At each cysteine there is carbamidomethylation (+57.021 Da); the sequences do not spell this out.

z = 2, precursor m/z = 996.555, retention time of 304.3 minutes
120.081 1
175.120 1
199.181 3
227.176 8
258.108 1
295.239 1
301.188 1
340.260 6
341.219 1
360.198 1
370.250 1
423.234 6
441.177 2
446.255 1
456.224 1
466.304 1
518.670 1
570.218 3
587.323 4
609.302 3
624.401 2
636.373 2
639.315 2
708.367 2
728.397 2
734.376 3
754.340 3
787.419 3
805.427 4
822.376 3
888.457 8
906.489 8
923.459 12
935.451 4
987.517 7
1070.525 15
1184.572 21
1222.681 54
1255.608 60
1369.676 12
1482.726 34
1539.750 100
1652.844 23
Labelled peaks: 1539.750 y(15)+ | 1255.608 y(11)+ | 1482.726 y(14)+ | 1652.844 y(16)+ | 1184.572 y(10)+ | 1070.525 y(9)+ | 923.459 y(8)+ | 227.176 b(2)+ | 340.260 b(3)+ | 423.234 y(3)+ | 609.302 y(5)+ | 199.181 a(2)+ | 708.367 y(6)+ | 624.401 b(7)+ | 341.219 LIGG internal | 175.120 y(1)+ | 120.081 imm(F)
Proposed peptide: ILLIGGGIANFTNVADTFR
Estimated probability: 99%
Calculated mass: 1991.0840 Da
Share of listed intensity explained: 69%
Cleavages seen: 13 of 18
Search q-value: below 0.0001
Protein: ATP citrate synthase (BN1205_064300, B9Q7D3)
Protein positions: 423-441
Protein's organism: Toxoplasma gondii
Measured neutral mass: 1991.095 Da
Stretches of unproven order: T12-N13, A15-D16, T17-F18

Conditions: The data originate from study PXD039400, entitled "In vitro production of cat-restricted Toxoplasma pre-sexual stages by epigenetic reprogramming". Species listed for the study: Homo sapiens and Toxoplasma gondii RH. Sample conditions: strain: RH AP2XII-1 mAID / AP2XI-2 mAID; material: infected human foreskin fibroblast cells; genotype: AP2XII-1 and AP2XI-2 conditional double knockdown (auxin-inducible degron); treatment: indole-3-acetic acid (AP2 depletion); time: 48 h; medium: DMEM with 10% fetal bovine serum. The peptides result from digestion with trypsin. The measurements were made on Q Exactive HF.